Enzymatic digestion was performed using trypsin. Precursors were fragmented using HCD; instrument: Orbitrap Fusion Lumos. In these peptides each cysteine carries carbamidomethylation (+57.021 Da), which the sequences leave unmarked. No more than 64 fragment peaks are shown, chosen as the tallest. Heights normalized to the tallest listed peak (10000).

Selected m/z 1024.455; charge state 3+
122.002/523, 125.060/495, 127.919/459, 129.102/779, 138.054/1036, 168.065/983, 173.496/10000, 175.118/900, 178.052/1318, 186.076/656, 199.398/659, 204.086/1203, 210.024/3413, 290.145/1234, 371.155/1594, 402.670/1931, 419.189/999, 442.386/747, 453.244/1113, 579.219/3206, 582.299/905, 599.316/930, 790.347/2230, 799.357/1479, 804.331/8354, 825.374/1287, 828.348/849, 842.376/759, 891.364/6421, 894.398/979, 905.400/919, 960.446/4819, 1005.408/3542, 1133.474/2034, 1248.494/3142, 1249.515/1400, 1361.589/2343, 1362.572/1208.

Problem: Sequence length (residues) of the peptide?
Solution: Peptide length = 27 residues.

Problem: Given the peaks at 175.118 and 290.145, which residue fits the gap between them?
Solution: A gap of 115.027 fits aspartate (D), residue mass 115.027.

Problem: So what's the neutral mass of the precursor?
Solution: A neutral mass of 3070.343 Da follows from (m/z − 1.00728) × 3.

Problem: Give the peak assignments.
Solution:
175.118  y1 +R
290.145  y2 +D
419.189  y3 +E
579.219  y4 +C
804.331  y6 +PQ
402.670  y6^2+
891.364  y7 +S
1005.408  y8 +N
1133.474  y9 +Q
1248.494  y10 +D
1361.589  y11 +L
894.398  y15^2+
599.316  b5
799.357  b15^2+
453.244  b4-NH3
825.374  b7-H2O
790.347  b15-H2O^2+
371.155  int DGPT

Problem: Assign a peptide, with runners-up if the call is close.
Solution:
- QNKVEEDGPTEGPTDILDQNSPQCEDR (99%)

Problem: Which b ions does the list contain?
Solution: b5 and b15.

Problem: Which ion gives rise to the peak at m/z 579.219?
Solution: The m/z 579.219 peak is y4, meaning the last 4 residues (CEDR), charge 1+.

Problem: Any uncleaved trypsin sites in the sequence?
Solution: Cleavage did not occur after K3; the total is 1.

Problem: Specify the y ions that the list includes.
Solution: y1, y2, y3, y4, y6, y7, y8, y9, y10, y11 and y15.